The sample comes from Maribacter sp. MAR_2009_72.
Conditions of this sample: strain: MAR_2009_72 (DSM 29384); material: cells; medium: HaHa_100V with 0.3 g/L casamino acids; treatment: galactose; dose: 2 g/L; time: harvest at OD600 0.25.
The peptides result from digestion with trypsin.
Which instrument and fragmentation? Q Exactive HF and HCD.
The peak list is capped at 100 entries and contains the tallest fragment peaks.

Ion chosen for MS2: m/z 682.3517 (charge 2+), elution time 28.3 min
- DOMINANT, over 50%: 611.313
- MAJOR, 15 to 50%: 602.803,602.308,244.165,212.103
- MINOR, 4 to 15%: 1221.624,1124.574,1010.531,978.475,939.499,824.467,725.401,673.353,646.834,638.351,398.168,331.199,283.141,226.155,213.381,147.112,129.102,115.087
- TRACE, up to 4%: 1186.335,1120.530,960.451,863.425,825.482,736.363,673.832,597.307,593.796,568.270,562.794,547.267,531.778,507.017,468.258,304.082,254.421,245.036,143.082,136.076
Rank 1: AAPNADVKEHSPK
Confidence in the match: confident, 99%
Not ruled out: none close
Formula: C58H94N18O20
Bond coverage: 12 of 12
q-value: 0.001
Precursor neutral mass: 1362.689 Da
Termini: one end was not made by the enzyme
Stretches of unproven order: none
Annotation:
a2 115.087
y1-H2O 129.102
b2 143.082
y1 147.112
internal PN 212.103
y2-H2O 226.155
y2 244.165
internal APN 283.141
y3 331.199
internal PNAD 398.168
y4 468.258
y10++ 562.794
y5 597.307
y11-H2O++ 602.308
y11-NH3++ 602.803
y11++ 611.313
y12++ 646.834
p-H2O++ 673.353
p-NH3++ 673.832
y6 725.401
y7 824.467
y8 939.499
y9 1010.531
b11 1120.530
y10 1124.574
y11 1221.624